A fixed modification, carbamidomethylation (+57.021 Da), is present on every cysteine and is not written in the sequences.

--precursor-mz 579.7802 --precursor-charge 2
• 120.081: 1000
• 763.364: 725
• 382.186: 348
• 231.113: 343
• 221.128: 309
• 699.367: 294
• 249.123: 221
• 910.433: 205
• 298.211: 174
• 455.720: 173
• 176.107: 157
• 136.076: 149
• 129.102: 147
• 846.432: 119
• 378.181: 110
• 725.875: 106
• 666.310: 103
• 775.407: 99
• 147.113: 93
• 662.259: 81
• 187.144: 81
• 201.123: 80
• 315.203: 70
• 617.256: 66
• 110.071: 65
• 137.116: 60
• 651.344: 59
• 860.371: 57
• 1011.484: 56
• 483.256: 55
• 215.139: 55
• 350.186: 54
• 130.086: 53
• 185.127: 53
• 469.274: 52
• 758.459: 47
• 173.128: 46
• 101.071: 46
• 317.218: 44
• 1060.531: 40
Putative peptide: FTFPGM[Oxidation]SLDK (almost certain)
Modified residues: oxidation on M6 | Chemical formula: C53H79N11O16S | Mass error: +2.7 ppm | Bond coverage: 5 of 9 | Protein match: Tumor protein p63-regulated gene 1 protein (TPRG1, Q6ZUI0) | Position in protein: 151-160 | Organism: Homo sapiens | Observed mass: 1157.546 Da | Order taken from the database: G5-D9
Marked peaks:
120.08	imm. F
129.10	y1-H2O
130.09	y1-NH3
147.11	y1
173.13	int SL-CO
201.12	int SL
221.13	a2
231.11	b2-H2O
249.12	b2
350.19	y7-CH4SO^2
378.18	b3-H2O
382.19	y7^2
455.72	y8^2
617.26	int PGM[Oxidation]SLD
666.31	y6
699.37	y7-CH4SO
763.36	y7
846.43	y8-CH4SO
910.43	y8
1011.48	y9

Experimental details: The sample under study is from Homo sapiens. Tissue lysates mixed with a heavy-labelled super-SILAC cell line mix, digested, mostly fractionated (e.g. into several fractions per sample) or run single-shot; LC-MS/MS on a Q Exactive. Enzyme: trypsin. Note that fragmentation was by HCD.